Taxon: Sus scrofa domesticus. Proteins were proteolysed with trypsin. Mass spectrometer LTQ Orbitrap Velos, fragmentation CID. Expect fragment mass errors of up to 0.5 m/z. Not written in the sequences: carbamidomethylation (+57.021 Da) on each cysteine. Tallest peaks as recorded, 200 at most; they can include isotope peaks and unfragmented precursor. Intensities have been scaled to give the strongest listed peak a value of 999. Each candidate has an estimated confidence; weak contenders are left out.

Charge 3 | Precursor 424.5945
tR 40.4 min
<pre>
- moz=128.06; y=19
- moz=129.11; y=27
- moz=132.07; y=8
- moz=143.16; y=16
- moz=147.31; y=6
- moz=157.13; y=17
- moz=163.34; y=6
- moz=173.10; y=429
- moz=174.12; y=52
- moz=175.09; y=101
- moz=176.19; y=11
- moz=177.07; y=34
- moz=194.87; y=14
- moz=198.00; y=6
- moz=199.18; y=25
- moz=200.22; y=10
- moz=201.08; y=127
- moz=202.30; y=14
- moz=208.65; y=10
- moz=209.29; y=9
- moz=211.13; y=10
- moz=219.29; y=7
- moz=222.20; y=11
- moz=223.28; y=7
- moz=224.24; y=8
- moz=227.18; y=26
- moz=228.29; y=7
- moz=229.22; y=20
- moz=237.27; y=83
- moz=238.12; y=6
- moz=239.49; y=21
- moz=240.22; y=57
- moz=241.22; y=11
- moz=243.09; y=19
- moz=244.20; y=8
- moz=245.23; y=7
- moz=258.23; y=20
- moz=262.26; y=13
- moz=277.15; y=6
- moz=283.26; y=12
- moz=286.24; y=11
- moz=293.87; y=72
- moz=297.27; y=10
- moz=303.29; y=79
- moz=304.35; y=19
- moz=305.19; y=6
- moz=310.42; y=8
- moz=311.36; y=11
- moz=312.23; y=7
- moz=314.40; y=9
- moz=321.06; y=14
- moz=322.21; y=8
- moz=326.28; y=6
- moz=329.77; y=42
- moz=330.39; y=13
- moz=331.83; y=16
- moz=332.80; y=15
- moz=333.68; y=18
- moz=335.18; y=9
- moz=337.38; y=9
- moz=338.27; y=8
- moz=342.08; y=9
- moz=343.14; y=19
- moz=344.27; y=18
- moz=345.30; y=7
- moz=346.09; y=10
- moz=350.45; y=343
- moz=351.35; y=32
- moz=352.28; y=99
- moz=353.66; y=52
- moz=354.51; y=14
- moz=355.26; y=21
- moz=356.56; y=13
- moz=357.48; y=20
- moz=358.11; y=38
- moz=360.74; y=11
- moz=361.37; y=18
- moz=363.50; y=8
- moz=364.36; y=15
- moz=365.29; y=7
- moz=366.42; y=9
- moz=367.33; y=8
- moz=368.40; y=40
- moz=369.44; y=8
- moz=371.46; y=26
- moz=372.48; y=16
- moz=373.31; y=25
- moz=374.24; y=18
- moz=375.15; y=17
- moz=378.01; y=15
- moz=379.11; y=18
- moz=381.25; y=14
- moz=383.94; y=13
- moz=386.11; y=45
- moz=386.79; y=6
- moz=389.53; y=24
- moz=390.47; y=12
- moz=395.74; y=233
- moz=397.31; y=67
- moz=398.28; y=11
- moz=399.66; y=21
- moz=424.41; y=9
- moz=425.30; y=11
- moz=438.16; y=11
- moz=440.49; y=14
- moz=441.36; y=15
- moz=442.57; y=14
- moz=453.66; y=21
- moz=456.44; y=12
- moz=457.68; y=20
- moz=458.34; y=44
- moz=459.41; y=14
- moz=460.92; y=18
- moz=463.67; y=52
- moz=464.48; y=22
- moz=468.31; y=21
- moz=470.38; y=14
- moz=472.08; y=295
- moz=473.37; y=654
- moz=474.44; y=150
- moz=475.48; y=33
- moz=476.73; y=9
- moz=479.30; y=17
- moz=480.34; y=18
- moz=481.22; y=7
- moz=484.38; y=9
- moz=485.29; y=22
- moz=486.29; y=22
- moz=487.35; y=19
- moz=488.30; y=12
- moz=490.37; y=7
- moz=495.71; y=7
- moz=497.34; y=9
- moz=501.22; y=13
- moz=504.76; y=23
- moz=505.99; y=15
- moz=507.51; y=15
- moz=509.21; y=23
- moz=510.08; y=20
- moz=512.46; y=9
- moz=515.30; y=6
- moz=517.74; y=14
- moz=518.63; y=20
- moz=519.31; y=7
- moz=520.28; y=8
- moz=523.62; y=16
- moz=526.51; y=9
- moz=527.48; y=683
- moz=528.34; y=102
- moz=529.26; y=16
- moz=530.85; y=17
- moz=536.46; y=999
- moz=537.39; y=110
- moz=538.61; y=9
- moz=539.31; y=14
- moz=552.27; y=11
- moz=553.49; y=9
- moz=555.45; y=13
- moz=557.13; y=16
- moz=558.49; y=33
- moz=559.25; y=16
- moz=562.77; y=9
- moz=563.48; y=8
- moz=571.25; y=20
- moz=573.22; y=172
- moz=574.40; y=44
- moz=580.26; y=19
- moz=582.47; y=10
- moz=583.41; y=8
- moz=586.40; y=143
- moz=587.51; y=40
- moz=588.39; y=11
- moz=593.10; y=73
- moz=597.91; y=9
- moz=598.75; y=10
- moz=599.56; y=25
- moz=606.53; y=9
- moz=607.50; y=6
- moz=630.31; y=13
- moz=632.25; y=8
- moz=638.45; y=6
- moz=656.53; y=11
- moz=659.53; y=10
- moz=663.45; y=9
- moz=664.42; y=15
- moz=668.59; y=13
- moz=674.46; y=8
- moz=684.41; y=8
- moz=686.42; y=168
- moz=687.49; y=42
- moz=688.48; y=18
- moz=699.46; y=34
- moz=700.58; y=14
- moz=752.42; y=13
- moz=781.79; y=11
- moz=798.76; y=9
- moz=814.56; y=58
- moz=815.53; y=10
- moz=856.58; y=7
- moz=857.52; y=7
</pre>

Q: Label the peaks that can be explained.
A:
  175.09 y1 +R
  303.29 y2 +K
  473.37 y4 +GL
  237.27 y4++
  586.40 y5 +L
  293.87 y5++
  699.46 y6 +I
  350.45 y6++
  814.56 y7 +D
  472.08 y8++ +K
  536.46 y9++ +E
  395.74 y10+++ +L
  201.08 b2 +SL
  458.34 b4 +EK
  573.22 b5 +D
  686.42 b6 +I
  485.29 b9++ +LGL
  527.48 y9-H2O++
  173.10 a2
  459.41 b4 isotope
  474.44 y4 isotope
  574.40 b5 isotope
  587.51 y5 isotope
  687.49 b6 isotope
  700.58 y6 isotope
  815.53 y7 isotope

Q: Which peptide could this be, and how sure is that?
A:
  SLEKDILGLKR [99%]

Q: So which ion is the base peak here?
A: Assignment for m/z 536.46: y9++, i.e. the last 9 residues (EKDILGLKR), charge 2+.

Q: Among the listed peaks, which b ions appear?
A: b2, b4, b5, b6 and b9.